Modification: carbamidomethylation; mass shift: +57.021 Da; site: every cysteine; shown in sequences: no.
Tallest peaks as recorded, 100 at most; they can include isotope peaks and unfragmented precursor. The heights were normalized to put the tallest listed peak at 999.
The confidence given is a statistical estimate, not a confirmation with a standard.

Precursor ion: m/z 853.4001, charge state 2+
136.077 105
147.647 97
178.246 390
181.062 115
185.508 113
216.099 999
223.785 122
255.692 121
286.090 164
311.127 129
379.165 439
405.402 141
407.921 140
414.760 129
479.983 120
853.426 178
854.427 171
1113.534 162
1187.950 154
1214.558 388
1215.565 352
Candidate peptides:
* SQYITNTETSYVDGK | about even, 60%
Neutral mass: 1704.786 Da
Peak identities: 216.099 [b2], 379.165 [b3], 1214.558 [y11], 1215.565 [y11+i], 136.077 [imm Y]

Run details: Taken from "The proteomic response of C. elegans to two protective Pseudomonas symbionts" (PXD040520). Sample organism: Caenorhabditis elegans. The sample: material: whole body; genotype: wild type; treatment: Pseudomonas lurida MYb11; time: 12 h post L4 (young adult); medium: peptone-free medium plates. Proteins were digested with trypsin. The mass spectrometer used was Orbitrap Fusion Lumos, with HCD as the fragmentation method.